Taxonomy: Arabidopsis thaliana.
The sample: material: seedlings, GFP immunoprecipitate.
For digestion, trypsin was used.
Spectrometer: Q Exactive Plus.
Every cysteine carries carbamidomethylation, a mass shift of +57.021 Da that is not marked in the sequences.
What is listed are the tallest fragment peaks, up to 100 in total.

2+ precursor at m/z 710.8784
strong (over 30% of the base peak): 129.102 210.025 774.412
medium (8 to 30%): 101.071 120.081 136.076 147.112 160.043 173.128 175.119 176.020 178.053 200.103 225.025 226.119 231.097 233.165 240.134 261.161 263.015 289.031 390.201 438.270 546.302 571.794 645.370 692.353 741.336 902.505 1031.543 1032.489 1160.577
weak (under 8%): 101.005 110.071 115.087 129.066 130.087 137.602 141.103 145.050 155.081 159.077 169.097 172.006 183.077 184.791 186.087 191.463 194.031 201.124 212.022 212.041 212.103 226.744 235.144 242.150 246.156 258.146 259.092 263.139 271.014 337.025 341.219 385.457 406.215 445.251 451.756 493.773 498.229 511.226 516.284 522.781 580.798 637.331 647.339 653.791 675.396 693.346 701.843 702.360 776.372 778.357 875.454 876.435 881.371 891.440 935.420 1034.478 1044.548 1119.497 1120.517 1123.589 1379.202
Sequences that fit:
* FLEEKEVTAQAR (99%)
Share of listed intensity explained: 32% | Bonds covered: 10 of 11 | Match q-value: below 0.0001 | Neutral mass: 1419.742 Da
Annotation: 774.412 = y7, 233.165 = a2, 120.081 = F immonium, 261.161 = b2, 645.370 = y6, 902.505 = y8, 546.302 = y5, 1160.577 = y10, 1031.543 = y9, 175.119 = y1, 101.071 = Q immonium, 571.794 = y10-H2O++, 390.201 = b3, 580.798 = y10++, 702.360 = p-NH3++, 637.331 = y11++, 776.372 = b6, 875.454 = b7, 451.756 = y8++, 516.284 = y9++, 246.156 = y2, 445.251 = y4, 647.339 = b5